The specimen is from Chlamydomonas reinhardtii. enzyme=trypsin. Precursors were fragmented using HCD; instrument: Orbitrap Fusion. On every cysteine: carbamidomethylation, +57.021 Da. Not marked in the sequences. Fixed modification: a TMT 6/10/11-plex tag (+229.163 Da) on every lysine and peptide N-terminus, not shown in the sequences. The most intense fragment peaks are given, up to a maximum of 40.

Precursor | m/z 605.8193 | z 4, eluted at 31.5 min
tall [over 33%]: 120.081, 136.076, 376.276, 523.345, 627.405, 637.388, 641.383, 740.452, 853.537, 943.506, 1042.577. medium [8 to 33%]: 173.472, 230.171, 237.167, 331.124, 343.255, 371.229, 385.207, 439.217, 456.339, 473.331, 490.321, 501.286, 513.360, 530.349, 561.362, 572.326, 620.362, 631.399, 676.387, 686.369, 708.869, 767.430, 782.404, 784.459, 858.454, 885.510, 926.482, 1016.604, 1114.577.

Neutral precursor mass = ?
2419.248 Da = 4 × (m/z − 1.00728).

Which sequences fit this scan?
LLGNNSDVYTGGDTFNFK - 99%

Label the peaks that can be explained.
| m/z | ion |
|---|---|
| 120.08 | immonium F |
| 136.08 | immonium Y |
| 230.17 | cleaved tag |
| 331.12 | TGGD internal |
| 343.26 | b1 |
| 376.28 | y1 |
| 456.34 | b2 |
| 513.36 | b3 |
| 523.35 | y2 |
| 620.36 | y3-NH3 |
| 627.41 | b4 |
| 637.39 | y3 |
| 767.43 | y4-NH3 |
| 784.46 | y4 |
| 885.51 | y5 |
| 926.48 | b7-NH3 |
| 943.51 | b7 |
| 1042.58 | b8 |
| 1114.58 | y8 |

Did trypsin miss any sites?
Missed sites: 0.